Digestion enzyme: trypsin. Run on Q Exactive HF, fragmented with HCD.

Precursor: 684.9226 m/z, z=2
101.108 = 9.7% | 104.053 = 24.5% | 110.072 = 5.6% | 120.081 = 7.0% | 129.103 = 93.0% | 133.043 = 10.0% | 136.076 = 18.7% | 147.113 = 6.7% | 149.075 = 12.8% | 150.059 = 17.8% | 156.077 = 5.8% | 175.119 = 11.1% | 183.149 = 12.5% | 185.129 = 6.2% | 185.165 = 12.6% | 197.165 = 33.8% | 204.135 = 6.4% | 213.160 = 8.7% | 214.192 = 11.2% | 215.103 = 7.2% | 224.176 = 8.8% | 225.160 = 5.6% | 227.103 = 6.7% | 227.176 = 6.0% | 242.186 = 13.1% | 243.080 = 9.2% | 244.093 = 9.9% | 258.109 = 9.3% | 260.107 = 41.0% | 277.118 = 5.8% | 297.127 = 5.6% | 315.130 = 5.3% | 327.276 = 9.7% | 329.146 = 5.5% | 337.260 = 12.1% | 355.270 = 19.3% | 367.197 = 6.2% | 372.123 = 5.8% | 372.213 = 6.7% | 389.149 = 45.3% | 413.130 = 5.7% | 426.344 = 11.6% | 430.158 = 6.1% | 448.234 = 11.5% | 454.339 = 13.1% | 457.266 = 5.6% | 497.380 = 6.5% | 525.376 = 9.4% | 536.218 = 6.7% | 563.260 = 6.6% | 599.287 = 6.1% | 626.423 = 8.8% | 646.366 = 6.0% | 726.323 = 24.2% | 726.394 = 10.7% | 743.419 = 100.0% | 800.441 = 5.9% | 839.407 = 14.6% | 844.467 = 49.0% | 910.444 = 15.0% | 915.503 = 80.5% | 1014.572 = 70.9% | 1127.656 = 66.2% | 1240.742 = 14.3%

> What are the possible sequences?
KIIVATPPVQFR (near certain)

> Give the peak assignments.
mz,ion
101.108,a(1)
120.081,F immonium
175.119,y(1)
185.165,IV-CO internal
213.160,IV internal
214.192,a(2)
224.176,b(2)-H2O
225.160,b(2)-NH3
227.176,II internal
242.186,b(2)
327.276,a(3)
337.260,b(3)-H2O
355.270,b(3)
367.197,ATPP internal
372.213,y(6)^2+
426.344,a(4)
454.339,b(4)
497.380,a(5)
525.376,b(5)
626.423,b(6)
646.366,y(5)
726.394,y(6)-NH3
743.419,y(6)
844.467,y(7)
915.503,y(8)
1014.572,y(9)
1127.656,y(10)
1240.742,y(11)

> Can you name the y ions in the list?
y1, y5, y6, y7, y8, y9, y10 and y11.

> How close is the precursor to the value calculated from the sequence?
The error is +1.3 ppm, given a calculated m/z of 684.9217.

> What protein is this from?
Amine oxidase (LOC116296883, A0A6P8HWT9, Actinia tenebrosa), residues 334 to 345.

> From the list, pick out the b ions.
b2, b3, b4, b5 and b6.